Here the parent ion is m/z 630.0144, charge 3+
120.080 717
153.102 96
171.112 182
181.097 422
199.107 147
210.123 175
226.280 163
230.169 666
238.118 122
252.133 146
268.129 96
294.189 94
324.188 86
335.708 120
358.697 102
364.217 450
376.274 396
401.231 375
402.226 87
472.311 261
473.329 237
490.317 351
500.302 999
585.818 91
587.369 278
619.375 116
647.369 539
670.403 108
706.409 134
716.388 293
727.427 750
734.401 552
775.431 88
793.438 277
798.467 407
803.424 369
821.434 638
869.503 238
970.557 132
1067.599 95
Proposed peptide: [TMT6plex]-GNVFSSPTAAGT[Dehydrated]PNK[TMT6plex]
Probability correct: 90%
Competing matches: n/a
Modifications: a TMT 6/10/11-plex tag on the N-terminus, dehydration on T12 and a TMT 6/10/11-plex tag on K15
Formula: C78[13C]8H136N20[15N]2O25
Calculated monoisotopic mass: 1887.0256 Da
Precursor mass error: -2.2 ppm
Bond coverage: 13 of 14
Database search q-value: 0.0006
Source protein: Caldesmon (CALD1, Q05682)
Location: 719-733
Neutral mass: 1887.021 Da
Peak identities:
120.080 717 immonium F
153.102 96 int T[Dehydrated]P-CO
171.112 182 int PT-CO
181.097 422 int T[Dehydrated]P
199.107 147 int PT
210.123 175 ?
226.280 163 ?
230.169 666 intact tag
238.118 122 int GT[Dehydrated]P
252.133 146 ?
268.129 96 ?
294.189 94 y3^2
324.188 86 ?
335.708 120 y4^2
358.697 102 ?
364.217 450 y5^2
376.274 396 y1
401.231 375 b2
402.226 87 ?
472.311 261 a3
473.329 237 ?
490.317 351 y2
500.302 999 b3
585.818 91 ?
587.369 278 y3
619.375 116 a4
647.369 539 b4
670.403 108 y4
706.409 134 a5
716.388 293 b5-H2O
727.427 750 y5
734.401 552 b5
775.431 88 ?
793.438 277 a6
798.467 407 y6
803.424 369 b6-H2O
821.434 638 b6
869.503 238 y7
970.557 132 y8
1067.599 95 y9

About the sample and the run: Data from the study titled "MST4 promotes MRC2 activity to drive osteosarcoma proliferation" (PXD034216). Species: Homo sapiens. Digestion of the proteins employed trypsin. Spectra were recorded on Orbitrap Fusion using HCD fragmentation.